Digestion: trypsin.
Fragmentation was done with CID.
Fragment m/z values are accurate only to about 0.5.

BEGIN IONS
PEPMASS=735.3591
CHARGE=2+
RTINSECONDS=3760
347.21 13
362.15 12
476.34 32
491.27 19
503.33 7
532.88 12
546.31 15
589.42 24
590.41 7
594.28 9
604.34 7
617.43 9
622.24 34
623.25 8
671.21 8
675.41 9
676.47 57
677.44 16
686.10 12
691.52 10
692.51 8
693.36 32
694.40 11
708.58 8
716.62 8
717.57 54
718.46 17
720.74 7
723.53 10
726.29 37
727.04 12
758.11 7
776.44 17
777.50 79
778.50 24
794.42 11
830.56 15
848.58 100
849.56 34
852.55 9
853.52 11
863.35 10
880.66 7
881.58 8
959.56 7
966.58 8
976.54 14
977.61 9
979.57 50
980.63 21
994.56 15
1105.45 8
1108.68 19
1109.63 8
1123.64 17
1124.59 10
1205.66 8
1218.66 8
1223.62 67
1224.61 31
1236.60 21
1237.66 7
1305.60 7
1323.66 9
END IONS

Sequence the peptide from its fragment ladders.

The precursor at m/z 735.3591 with charge 2+ has a neutral mass of 1468.704 Da.

y series read C-terminus first; origin at water plus a proton (19.018):
y? 347.21: +328.19 = an unread stretch
y? 476.34: +129.13 = E
y? 589.42: +113.08 = L/I
y? 676.47: +87.05 = S
y? 777.50: +101.03 = T
y? 848.58: +71.08 = A
y? 979.57: +130.99 = M
y? 1108.68: +129.11 = E
y? 1223.62: +114.94 = D
Final y -> MH+: 246.09 = possibly D + M, or F + V, or M(+15.99) + V (order not shown)

b series | from N-terminus | start H+ (1.007):
b? 362.15: +361.14 = an unread stretch
b? 491.27: +129.12 = E
b? 622.24: +130.97 = M
b? 693.36: +71.12 = A
b? 794.42: +101.06 = T
b? 881.58: +87.16 = S
b? 994.56: +112.98 = L/I
b? 1123.64: +129.08 = E
b? 1236.60: +112.96 = L/I
b? 1323.66: +87.06 = S
Last b ion to whole peptide (MH+, less water): 128.04 = K/Q

That gives {246.09}DEMATSLELS(K/Q); these steps do not settle the rest. Read L as L or I.

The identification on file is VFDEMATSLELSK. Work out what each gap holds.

VF weighs 246.137, for the gap of 246.09.
Whole peptide: calculated 1468.712 Da, measured 1468.704.

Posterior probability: 90%
Peaks accounted for: y8 (848.58), y7 (777.50), y11 (1223.62), y6 (676.47), y9 (979.57), prec-H2O 2+ (726.29), b5 (622.24), y8 isotope (849.56), b6 (693.36), y4 (476.34), y11 isotope (1224.61), y5 (589.42), y7 isotope (778.50), y9 isotope (980.63), b11 (1236.60), y10 (1108.68), b4 (491.27), b10 (1123.64), b7-H2O (776.44), y6 isotope (677.44), b9 (994.56), y8-H2O (830.56), b9-H2O (976.54), y3 (347.21), y12 2+ (686.10), b3 (362.15), b7 (794.42), b6 isotope (694.40), b8-H2O (863.35), b10 isotope (1124.59), b12 (1323.66), b6-H2O (675.41), b9-H2O isotope (977.61), a5 (594.28), b8 (881.58), b11-H2O (1218.66), y10 isotope (1109.63), y11-H2O (1205.66), b10-H2O (1105.45), b5 isotope (623.25), a9 (966.58), b12-H2O (1305.60), b11 isotope (1237.66), b5-H2O (604.34), y5 isotope (590.41)